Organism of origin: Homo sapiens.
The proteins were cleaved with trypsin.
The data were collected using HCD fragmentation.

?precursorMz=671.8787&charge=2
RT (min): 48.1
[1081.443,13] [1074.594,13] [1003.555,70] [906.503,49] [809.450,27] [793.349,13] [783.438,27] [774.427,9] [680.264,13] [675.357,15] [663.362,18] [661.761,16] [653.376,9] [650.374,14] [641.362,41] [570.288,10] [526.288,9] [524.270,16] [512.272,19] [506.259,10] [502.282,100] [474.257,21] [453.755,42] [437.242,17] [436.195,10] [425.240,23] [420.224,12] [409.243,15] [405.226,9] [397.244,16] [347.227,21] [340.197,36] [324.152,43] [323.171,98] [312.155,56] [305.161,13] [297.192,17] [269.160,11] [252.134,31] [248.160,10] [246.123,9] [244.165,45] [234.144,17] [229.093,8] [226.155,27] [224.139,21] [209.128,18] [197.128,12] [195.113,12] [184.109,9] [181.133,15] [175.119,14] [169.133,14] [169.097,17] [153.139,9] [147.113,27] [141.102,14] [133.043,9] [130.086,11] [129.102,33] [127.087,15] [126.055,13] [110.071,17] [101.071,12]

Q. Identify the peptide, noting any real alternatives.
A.
1. (carb)-KPAPPPAPPQATK (confidence 0.95)

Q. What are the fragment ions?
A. 147.113 y1+ +K, 248.160 y2+ +T, 641.362 y6+, 809.450 y8+ +PA, 405.226 y8++, 906.503 y9+ +P, 453.755 y9++, 1003.555 y10+ +P, 502.282 y10++, 1074.594 y11+ +A, 269.160 b2+ +(carb)-KP, 340.197 b3+ +A, 129.102 y1-H2O+, 130.086 y1-NH3+, 252.134 b2-NH3+, 323.171 b3-NH3+, 420.224 b4-NH3+, 663.362 parent-NH3++, 141.102 PA-CO internal, 169.097 PA internal, 195.113 PP internal, 101.071 immonium Q